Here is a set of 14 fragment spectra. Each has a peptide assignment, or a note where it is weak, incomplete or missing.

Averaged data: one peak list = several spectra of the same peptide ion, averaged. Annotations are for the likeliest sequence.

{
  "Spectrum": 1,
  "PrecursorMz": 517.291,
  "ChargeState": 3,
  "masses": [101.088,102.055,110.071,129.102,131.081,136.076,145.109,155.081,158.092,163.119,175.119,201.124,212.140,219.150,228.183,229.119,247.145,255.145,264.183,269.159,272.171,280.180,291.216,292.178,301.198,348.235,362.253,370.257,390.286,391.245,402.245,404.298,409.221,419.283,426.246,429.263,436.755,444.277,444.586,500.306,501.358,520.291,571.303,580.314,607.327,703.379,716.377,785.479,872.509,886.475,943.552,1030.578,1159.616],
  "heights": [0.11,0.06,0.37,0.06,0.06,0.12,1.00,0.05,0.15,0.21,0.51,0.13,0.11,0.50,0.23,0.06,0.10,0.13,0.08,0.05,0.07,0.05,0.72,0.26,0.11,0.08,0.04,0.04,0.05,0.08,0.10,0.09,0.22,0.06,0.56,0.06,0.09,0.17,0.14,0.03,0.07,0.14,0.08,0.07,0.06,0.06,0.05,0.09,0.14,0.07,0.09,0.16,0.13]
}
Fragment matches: y1 +R (175.12), y2 +P (272.17), y4 +PG (426.25), y6 +SK[iTRAQ4plex] (785.48), y7 +S (872.51), y7++ (436.76), y8 +A (943.55), y9 +S (1030.58), y10 +E (1159.62), y10++ (580.31), b1 +[iTRAQ4plex]-F (292.18), b2 +V (391.25), b3 +E (520.29), b4 +S (607.33), y1-NH3 (158.09), y2-NH3 (255.15), y4-NH3 (409.22), y10-H2O++ (571.30), a1 (264.18), imm. E (102.06), tag ion (145.11)
Putative IDs:
- [iTRAQ4plex]-FVESASSK[iTRAQ4plex]PGPR (prob. 99%)
Modified residues: an iTRAQ 4-plex tag on the N-terminus and an iTRAQ 4-plex tag on K8

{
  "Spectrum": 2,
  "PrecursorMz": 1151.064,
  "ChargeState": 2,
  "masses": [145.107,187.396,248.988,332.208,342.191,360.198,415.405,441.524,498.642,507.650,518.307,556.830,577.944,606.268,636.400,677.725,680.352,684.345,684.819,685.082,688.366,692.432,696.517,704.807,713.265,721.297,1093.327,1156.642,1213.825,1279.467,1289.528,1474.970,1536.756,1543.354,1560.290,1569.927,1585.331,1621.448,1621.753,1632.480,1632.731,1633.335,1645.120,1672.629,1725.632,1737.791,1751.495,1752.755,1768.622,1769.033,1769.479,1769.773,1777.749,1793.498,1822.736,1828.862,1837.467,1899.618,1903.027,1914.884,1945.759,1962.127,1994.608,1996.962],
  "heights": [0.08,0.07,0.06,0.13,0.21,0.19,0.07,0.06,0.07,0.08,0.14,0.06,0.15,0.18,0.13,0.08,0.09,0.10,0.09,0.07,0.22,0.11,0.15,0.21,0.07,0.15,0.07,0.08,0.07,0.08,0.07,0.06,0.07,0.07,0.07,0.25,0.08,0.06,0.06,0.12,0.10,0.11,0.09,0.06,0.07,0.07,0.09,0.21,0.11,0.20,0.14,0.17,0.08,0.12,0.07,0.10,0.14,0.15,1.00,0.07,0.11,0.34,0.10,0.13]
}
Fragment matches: y4 (518.31), b3 +[iTRAQ4plex]-AGS (360.20), b5 +MD (606.27), b6 +N[Deamidated] (721.30), b3-H2O (342.19), a3 (332.21), tag ion (145.11)
Putative IDs:
- [iTRAQ4plex]-AGSMDN[Deamidated]GDGIAVGWLGHPVFR (prob. 60%)

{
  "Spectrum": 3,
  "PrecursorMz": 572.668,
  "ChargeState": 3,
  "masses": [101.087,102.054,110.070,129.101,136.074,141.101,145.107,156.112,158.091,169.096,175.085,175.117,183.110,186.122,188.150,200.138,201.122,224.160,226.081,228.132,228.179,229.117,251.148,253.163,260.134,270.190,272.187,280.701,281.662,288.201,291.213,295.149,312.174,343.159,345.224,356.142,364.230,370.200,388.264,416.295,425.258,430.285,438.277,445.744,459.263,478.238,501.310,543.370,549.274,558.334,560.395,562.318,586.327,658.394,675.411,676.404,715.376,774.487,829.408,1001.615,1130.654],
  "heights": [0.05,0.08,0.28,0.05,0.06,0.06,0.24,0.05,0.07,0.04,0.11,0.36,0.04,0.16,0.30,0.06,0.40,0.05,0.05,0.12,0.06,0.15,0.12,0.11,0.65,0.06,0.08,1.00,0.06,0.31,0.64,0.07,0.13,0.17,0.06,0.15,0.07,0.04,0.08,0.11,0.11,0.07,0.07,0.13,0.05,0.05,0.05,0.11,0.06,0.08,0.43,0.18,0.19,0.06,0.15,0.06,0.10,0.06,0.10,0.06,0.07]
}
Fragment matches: y1 +K[iTRAQ4plex] (291.21), y2++ +R (224.16), y3 +L (560.40), y3++ (280.70), y5 +VD (774.49), y7 +NL (1001.62), y7++ (501.31), y8 +E (1130.65), b1 +[iTRAQ4plex]-D (260.13), b4 +INV (586.33), b6 +EN (829.41), y2-NH3 (430.29), y3-NH3 (543.37), y3-NH3++ (272.19), y4-NH3 (658.39), a2 (345.22), a3 (459.26), a4 (558.33), int. IN-CO (200.14), int. VE-CO (201.12), int. IN (228.13), int. VE (229.12), int. LR (270.19), int. NVE (343.16), imm. E (102.05), tag ion (145.11)
Putative IDs:
- [iTRAQ4plex]-DINVENLVDLRK[iTRAQ4plex] (prob. 99%)
Modified residues: an iTRAQ 4-plex tag on the N-terminus and an iTRAQ 4-plex tag on K12

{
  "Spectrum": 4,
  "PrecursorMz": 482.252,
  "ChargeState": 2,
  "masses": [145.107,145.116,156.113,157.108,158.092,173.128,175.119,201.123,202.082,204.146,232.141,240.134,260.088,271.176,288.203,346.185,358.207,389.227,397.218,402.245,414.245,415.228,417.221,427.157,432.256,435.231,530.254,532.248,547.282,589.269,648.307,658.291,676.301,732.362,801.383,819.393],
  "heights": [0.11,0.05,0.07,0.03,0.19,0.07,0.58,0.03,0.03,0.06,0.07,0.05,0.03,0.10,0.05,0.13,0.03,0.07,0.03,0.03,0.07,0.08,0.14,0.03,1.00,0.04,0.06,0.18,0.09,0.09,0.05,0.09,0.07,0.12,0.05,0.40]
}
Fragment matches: y1 +R (175.12), y2 +I (288.20), y4 +GS (432.26), y5 +N[Deamidated] (547.28), y8 +GGA (732.36), b1 +[iTRAQ4plex]-S (232.14), b3 +GG (346.19), b4 +A (417.22), b5 +N[Deamidated] (532.25), b6 +G (589.27), b7 +S (676.30), y1-H2O (157.11), y1-NH3 (158.09), y2-NH3 (271.18), y3-NH3 (358.21), y4-H2O (414.25), y4-NH3 (415.23), y5-NH3 (530.25), b7-H2O (658.29), a1 (204.15), a4 (389.23), a7 (648.31), int. SI-CO (173.13), int. SI (201.12), int. N[Deamidated]GS (260.09), tag ion (145.11)
Putative IDs:
- [iTRAQ4plex]-SGGAN[Deamidated]GSIR (prob. 99%)
Modified residues: an iTRAQ 4-plex tag on the N-terminus and deamidation on N5

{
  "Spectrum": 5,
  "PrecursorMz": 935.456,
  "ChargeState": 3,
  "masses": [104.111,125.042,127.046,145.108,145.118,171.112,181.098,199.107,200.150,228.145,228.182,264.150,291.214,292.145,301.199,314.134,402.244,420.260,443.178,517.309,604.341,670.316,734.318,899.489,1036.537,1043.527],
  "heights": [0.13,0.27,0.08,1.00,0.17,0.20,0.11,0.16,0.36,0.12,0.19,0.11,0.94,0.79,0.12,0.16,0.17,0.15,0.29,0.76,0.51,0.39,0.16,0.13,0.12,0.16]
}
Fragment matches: y1 +K[iTRAQ4plex] (291.21), y2 +E (420.26), y3 +P (517.31), y4 +S (604.34), y7 +FYE (1043.53), b1 +[iTRAQ4plex]-M[Oxidation] (292.15), b5 (734.32), y2-H2O (402.24), b5-CH4SO (670.32), a1 (264.15), int. PT-CO (171.11), int. PT-H2O (181.10), int. PT (199.11), int. DPT (314.13), int. PTED (443.18), tag ion (145.11)
Putative IDs:
- [iTRAQ4plex]-M[Oxidation]PTEDPTDEALK[iTRAQ4plex]EFYESPEK[iTRAQ4plex] (prob. 90%)
Modified residues: an iTRAQ 4-plex tag on the N-terminus, oxidation on M1, an iTRAQ 4-plex tag on K12 and an iTRAQ 4-plex tag on K20

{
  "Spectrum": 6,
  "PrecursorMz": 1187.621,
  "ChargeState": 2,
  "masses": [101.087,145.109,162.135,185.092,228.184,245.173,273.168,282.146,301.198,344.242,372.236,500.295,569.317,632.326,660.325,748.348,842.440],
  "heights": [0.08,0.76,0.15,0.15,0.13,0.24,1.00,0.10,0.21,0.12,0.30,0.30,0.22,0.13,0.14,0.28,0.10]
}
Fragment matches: y7 (748.35), b1 +[iTRAQ4plex]-Q (273.17), b2 +V (372.24), b3 +Q (500.30), b4 +C[Carbamidomethyl] (660.33), a1 (245.17), a2 (344.24), a4 (632.33), int. PS (185.09), int. PPS (282.15), tag ion (145.11)
Putative IDs:
- [iTRAQ4plex]-QVQC[Carbamidomethyl]ISFIAYK[iTRAQ4plex]PPSFTEA (prob. 90%)
Modified residues: an iTRAQ 4-plex tag on the N-terminus, carbamidomethylation on C4 and an iTRAQ 4-plex tag on K11

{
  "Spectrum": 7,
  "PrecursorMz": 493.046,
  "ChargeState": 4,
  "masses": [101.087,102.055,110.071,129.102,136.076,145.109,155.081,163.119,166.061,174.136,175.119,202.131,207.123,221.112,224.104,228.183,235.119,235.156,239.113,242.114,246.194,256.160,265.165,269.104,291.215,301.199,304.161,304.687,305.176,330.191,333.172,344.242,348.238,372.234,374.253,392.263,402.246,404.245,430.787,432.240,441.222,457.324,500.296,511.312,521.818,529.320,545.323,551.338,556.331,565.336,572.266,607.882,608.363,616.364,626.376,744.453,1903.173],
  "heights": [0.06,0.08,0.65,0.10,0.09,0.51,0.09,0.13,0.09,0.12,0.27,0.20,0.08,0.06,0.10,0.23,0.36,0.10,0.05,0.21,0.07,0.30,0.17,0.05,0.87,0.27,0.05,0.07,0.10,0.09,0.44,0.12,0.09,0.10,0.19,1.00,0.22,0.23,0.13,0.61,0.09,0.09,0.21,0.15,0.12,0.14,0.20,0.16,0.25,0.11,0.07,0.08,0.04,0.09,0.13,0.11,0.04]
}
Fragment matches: y1 +K[iTRAQ4plex] (291.22), y2 +T (392.26), y3 +H (529.32), y3++ (265.17), y4 +P (626.38), b1 +[iTRAQ4plex]-G (202.13), b2 +M (333.17), b3 +V (432.24), b4 +L (545.32), b5 +A (616.36), b8++ +K[iTRAQ4plex]PG (521.82), b9++ +S (565.34), y2-H2O (374.25), y3-H2O (511.31), y3-H2O++ (256.16), y4-H2O (608.36), y4-H2O++ (304.69), b9-H2O++ (556.33), a1 (174.14), a2 (305.18), a3 (404.25), int. PG (155.08), int. PH-CO (207.12), int. PGS-H2O (224.10), int. PH (235.12), int. HT (239.11), int. PGS (242.11), int. AK[iTRAQ4plex] (344.24), int. LAK[iTRAQ4plex] (457.32), imm. H (110.07), tag ion (145.11)
Putative IDs:
- [iTRAQ4plex]-GMVLAK[iTRAQ4plex]PGSITPHTK[iTRAQ4plex] (prob. 99%)
Modified residues: an iTRAQ 4-plex tag on the N-terminus, an iTRAQ 4-plex tag on K6 and an iTRAQ 4-plex tag on K15

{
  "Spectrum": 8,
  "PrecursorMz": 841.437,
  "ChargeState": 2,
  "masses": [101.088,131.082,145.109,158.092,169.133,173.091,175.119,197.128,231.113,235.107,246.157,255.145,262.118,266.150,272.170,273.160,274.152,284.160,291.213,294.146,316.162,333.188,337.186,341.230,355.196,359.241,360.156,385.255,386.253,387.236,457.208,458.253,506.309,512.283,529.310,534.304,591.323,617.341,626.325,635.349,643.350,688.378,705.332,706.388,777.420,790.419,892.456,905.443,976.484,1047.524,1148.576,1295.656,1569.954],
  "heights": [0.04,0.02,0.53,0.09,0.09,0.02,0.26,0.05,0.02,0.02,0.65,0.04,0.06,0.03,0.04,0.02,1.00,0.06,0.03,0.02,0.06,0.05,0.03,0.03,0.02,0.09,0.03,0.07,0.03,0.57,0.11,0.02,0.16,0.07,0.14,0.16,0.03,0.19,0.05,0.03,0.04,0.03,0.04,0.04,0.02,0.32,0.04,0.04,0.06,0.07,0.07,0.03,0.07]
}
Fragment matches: y1 +R (175.12), y2 +A (246.16), y3 +S (333.19), y5 +PV (529.31), y6 +N (643.35), y7 +F (790.42), y8 +D (905.44), y9 +A (976.48), y10 +A (1047.52), y11 +T (1148.58), b1 +[iTRAQ4plex]-E (274.15), b2 +L (387.24), b3 +F (534.30), b4 +T (635.35), b5 +A (706.39), b6 +A (777.42), b7 +D (892.46), y1-NH3 (158.09), y3-NH3 (316.16), y5-NH3 (512.28), y6-NH3 (626.33), b4-H2O (617.34), b5-H2O (688.38), a2 (359.24), a3 (506.31), int. PV-CO (169.13), int. TA (173.09), int. PV (197.13), int. FN (262.12), int. PVS-H2O (266.15), int. PVS (284.16), int. PVSA (355.20), tag ion (145.11)
Putative IDs:
- [iTRAQ4plex]-ELFTAADFNPVSAR (prob. 99%)
Modified residues: an iTRAQ 4-plex tag on the N-terminus

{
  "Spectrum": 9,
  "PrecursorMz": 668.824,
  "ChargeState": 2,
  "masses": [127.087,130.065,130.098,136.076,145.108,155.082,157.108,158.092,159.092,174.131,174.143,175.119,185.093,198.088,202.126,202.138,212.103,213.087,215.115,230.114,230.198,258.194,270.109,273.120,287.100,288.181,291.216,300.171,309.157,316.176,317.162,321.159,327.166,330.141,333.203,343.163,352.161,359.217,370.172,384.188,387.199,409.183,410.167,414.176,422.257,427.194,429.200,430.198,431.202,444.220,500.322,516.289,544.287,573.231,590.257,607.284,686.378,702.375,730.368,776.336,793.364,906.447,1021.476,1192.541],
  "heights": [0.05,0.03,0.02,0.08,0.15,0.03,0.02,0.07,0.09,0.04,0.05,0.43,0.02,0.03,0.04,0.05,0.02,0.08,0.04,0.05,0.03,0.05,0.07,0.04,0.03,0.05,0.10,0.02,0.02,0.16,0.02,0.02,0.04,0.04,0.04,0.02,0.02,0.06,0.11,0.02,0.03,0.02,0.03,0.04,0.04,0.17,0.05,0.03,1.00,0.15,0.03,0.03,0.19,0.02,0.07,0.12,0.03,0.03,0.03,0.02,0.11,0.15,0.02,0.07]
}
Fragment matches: y1 +R (175.12), y3 +PD (387.20), y4 +G (444.22), y5 +Y (607.28), y6 +W (793.36), y7 +L (906.45), y8 +D (1021.48), b2 +[iTRAQ4plex]-GN (316.18), b3 +D (431.20), b4 +L (544.29), b5 +W (730.37), y1-H2O (157.11), y1-NH3 (158.09), y2-NH3 (273.12), y3-NH3 (370.17), y4-NH3 (427.19), y5-NH3 (590.26), y6-NH3 (776.34), b3-NH3 (414.18), a2 (288.18), a4 (516.29), a5 (702.38), int. GP-CO (127.09), int. GP (155.08), int. PD-CO (185.09), int. PD (213.09), int. GPD (270.11), int. LW (300.17), int. NDL (343.16), imm. Y (136.08), imm. W (159.09), tag ion (145.11)
Putative IDs:
- [iTRAQ4plex]-GNDLWYGPDR (prob. 99%)
Modified residues: an iTRAQ 4-plex tag on the N-terminus

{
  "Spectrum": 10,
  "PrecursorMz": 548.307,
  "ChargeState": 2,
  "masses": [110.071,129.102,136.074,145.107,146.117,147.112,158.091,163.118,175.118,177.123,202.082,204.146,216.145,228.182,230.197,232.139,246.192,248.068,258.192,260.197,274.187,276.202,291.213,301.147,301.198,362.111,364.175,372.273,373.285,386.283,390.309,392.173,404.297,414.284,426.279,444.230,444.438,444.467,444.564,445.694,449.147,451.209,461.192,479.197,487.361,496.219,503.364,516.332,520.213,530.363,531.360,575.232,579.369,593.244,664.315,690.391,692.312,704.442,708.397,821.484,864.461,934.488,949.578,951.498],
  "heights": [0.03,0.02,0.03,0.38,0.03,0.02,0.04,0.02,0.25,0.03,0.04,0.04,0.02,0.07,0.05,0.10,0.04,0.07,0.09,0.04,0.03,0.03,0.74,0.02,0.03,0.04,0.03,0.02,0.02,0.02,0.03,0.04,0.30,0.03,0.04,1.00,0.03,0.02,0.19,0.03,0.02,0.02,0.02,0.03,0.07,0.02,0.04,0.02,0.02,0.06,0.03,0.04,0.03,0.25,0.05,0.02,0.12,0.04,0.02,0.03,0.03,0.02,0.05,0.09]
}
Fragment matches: y1 +K[iTRAQ4plex] (291.21), y2 +I (404.30), y3 +V (503.36), y5 +SN (704.44), y6 +C[Carbamidomethyl] (864.46), b1 +[iTRAQ4plex]-S (232.14), b2 +C[Carbamidomethyl] (392.17), b3 +S (479.20), b4 +N (593.24), b5 +V (692.31), y1-NH3 (274.19), y2-H2O (386.28), b3-H2O (461.19), b4-H2O (575.23), a1 (204.15), a2 (364.18), a3 (451.21), a5 (664.32), int. SNV (301.15), int. C[Carbamidomethyl]SN (362.11), tag ion (145.11)
Putative IDs:
- [iTRAQ4plex]-SC[Carbamidomethyl]SNVIK[iTRAQ4plex] (prob. 99%)
Modified residues: an iTRAQ 4-plex tag on the N-terminus, carbamidomethylation on C2 and an iTRAQ 4-plex tag on K7

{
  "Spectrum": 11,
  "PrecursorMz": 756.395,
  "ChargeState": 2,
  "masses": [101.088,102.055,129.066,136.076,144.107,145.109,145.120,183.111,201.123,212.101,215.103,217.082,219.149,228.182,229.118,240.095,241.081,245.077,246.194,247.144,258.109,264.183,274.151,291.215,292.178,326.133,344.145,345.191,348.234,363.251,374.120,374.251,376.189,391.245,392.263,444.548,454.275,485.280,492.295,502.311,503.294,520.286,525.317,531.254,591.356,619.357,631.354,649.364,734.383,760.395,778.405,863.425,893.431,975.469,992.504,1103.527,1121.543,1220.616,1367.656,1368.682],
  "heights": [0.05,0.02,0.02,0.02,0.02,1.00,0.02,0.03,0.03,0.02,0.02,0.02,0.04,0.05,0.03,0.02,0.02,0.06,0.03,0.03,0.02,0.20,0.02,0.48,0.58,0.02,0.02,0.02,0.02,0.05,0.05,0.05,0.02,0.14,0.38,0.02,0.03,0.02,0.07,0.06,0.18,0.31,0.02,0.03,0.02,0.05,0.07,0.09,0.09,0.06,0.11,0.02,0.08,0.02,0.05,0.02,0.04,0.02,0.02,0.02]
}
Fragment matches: y1 +K[iTRAQ4plex] (291.22), y2 +T (392.26), y4 +EQ (649.36), y5 +E (778.41), y6 +D (893.43), y8 +EV (1121.54), y9 +V (1220.62), b1 +[iTRAQ4plex]-F (292.18), b2 +V (391.25), b3 +E (520.29), b4 +V (619.36), b5 +D (734.38), b6 +E (863.43), y2-H2O (374.25), y3-H2O (502.31), y3-NH3 (503.29), y4-H2O (631.35), y5-H2O (760.40), y7-NH3 (975.47), a1 (264.18), a2 (363.25), a3 (492.30), a4 (591.36), int. VE-CO (201.12), int. VD (215.10), int. DE-CO (217.08), int. VE (229.12), int. EQ-H2O (240.10), int. DE (245.08), int. EQ (258.11), int. EVD-H2O (326.13), int. EVD (344.15), int. DEE (374.12), imm. E (102.06), tag ion (145.11)
Putative IDs:
- [iTRAQ4plex]-FVEVDEEQTK[iTRAQ4plex] (prob. 99%)
Modified residues: an iTRAQ 4-plex tag on the N-terminus and an iTRAQ 4-plex tag on K10

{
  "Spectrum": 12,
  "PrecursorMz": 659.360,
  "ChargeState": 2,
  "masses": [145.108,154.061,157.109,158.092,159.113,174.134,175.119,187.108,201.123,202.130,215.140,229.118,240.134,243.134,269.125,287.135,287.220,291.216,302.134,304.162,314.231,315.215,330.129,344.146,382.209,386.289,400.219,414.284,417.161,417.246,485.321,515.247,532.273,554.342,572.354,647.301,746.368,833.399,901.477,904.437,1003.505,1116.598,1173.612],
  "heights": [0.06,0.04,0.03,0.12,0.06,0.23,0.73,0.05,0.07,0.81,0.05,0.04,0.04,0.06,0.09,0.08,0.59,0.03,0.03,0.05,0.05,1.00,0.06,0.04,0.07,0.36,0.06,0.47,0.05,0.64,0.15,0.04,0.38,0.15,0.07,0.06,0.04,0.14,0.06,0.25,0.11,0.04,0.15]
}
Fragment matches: y1 +R (175.12), y2 +E (304.16), y3 +L (417.25), y4 +D (532.27), y5 +D (647.30), y6 +V (746.37), y7 +S (833.40), y8 +A (904.44), y9 +V (1003.51), y10 +L (1116.60), b1 +[iTRAQ4plex]-G (202.13), b2 +L (315.22), b3 +V (414.28), b4 +A (485.32), b5 +S (572.35), b8 +VDD (901.48), y1-H2O (157.11), y1-NH3 (158.09), y2-NH3 (287.14), y3-NH3 (400.22), y4-NH3 (515.25), b5-H2O (554.34), a1 (174.13), a2 (287.22), a3 (386.29), int. SV-CO (159.11), int. SV (187.11), int. DL-CO (201.12), int. LE-CO (215.14), int. DL (229.12), int. LE (243.13), int. SVD (302.13), int. VDD (330.13), int. DDL (344.15), int. SVDD (417.16), tag ion (145.11)
Putative IDs:
- [iTRAQ4plex]-GLVASVDDLER (prob. 99%)
Modified residues: an iTRAQ 4-plex tag on the N-terminus

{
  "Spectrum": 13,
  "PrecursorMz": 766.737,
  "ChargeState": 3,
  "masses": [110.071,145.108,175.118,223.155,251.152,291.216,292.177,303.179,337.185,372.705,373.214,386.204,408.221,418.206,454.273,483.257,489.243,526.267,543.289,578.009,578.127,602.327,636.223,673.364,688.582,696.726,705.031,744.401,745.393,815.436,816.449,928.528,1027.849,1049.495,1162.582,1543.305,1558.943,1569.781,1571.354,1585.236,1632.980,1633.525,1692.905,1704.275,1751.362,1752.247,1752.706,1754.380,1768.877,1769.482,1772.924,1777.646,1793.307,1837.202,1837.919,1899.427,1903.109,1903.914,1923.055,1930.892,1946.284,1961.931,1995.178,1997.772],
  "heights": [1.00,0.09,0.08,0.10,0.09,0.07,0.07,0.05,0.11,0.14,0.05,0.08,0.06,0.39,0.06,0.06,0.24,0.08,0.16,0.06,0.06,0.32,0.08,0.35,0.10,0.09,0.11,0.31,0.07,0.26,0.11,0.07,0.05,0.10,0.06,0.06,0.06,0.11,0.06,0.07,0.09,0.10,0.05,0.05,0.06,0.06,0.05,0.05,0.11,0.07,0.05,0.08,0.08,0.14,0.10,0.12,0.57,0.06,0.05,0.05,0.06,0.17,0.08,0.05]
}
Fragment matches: y1 +R (175.12), y5 (543.29), y10 (1049.50), y11 +L (1162.58), b2 +[iTRAQ4plex]-GT (303.18), b3 +D (418.21), b4 +A (489.24), b5 +L (602.33), b6 +A (673.36), b7 +A (744.40), b8 +A (815.44), b9 +L (928.53), y5-NH3 (526.27), int. HL-CO (223.16), int. HL (251.15), imm. H (110.07), tag ion (145.11), b7 M+1 (745.39), b8 M+1 (816.45)
Putative IDs:
- [iTRAQ4plex]-GTDALAAALAHLSGFSQPPSSR (prob. 99%)
Modified residues: an iTRAQ 4-plex tag on the N-terminus

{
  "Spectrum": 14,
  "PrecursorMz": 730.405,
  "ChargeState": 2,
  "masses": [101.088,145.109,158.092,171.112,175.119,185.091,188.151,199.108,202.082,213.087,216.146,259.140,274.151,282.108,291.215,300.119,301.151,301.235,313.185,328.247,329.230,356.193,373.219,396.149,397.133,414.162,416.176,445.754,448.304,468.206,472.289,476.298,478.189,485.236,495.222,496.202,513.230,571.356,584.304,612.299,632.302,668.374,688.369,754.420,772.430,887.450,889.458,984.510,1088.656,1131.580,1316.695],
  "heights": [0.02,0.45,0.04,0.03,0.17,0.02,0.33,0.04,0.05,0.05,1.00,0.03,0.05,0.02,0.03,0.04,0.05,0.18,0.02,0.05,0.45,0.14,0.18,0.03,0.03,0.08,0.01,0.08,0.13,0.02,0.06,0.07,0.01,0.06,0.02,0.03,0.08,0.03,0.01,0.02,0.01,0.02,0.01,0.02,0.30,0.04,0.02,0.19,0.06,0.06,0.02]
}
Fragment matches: y1 +R (175.12), y3 +PT (373.22), y4 +V (472.29), y5 +V (571.36), y7 +SN (772.43), y8 +D (887.45), y9 +P (984.51), y10 +F (1131.58), b1 +[iTRAQ4plex]-A (216.15), b2 +I (329.23), b3 +F (476.30), b7 (889.46), y1-NH3 (158.09), y2-NH3 (259.14), y3-NH3 (356.19), y6-NH3 (668.37), y7-H2O (754.42), a1 (188.15), a2 (301.24), a3 (448.30), int. PT-CO (171.11), int. PD-CO (185.09), int. PT (199.11), int. SN (202.08), int. PD (213.09), int. PDS-H2O (282.11), int. PDS (300.12), int. SNV (301.15), int. NVV (313.19), int. PDSN (414.16), int. DSNV (416.18), int. PDSNV (513.23), int. PDSNVV (612.30), tag ion (145.11)
Putative IDs:
- [iTRAQ4plex]-AIFPDSNVVPTR (prob. 99%)
Modified residues: an iTRAQ 4-plex tag on the N-terminus

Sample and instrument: Sample: Arabidopsis thaliana. Fragmentation type: HCD.